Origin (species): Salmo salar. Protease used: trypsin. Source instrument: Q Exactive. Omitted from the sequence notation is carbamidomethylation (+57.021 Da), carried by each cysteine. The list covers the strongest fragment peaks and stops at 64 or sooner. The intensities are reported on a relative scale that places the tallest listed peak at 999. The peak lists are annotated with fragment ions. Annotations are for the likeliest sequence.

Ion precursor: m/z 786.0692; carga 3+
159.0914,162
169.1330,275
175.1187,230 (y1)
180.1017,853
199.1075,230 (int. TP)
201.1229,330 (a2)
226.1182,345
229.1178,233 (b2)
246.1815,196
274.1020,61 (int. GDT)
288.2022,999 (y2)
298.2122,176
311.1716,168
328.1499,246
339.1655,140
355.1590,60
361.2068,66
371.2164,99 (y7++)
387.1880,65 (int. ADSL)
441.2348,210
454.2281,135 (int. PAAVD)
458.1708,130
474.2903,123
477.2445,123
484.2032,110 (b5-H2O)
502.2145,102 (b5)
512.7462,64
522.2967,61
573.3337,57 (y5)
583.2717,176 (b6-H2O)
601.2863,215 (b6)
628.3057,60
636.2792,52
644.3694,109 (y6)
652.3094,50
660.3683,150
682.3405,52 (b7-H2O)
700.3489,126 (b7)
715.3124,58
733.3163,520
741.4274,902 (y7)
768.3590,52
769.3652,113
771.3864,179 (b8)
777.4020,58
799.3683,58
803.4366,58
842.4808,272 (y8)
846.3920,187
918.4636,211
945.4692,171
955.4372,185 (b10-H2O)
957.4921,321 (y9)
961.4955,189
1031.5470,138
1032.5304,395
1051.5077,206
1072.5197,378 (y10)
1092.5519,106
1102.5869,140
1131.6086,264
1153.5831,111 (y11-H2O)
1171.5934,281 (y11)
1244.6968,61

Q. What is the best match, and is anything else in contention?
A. {"VEGDTVVADSLVVDDTPAAVDIR": "confident, 99%"}